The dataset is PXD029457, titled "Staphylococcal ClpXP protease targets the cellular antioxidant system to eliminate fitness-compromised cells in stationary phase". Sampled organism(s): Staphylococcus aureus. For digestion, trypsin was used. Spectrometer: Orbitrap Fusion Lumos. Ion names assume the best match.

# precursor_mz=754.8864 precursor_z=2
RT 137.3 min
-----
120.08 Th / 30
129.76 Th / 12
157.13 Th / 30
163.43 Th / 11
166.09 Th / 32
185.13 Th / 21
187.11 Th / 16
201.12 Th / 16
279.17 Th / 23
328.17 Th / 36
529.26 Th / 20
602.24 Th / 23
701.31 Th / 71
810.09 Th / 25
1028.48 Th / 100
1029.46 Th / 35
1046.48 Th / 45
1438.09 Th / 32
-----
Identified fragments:
- 120.08: immonium F
- 157.13: int. IA-CO
- 166.09: y1
- 185.13: int. IA
- 187.11: b2
- 201.12: int. SL
- 279.17: y2
- 529.26: b5
- 701.31: b7
- 1028.48: b10-H2O
- 1046.48: b10
Proposed peptides: {"VSLNDGDPFTIALF": "high, 90%"}
Molecular formula: C70H105N15O22 | Precursor mass error: +1.6 ppm | Share of listed intensity explained: 70% | Bonds covered: 6 of 13 | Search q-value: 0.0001 | Peptide ends: one end was not made by the enzyme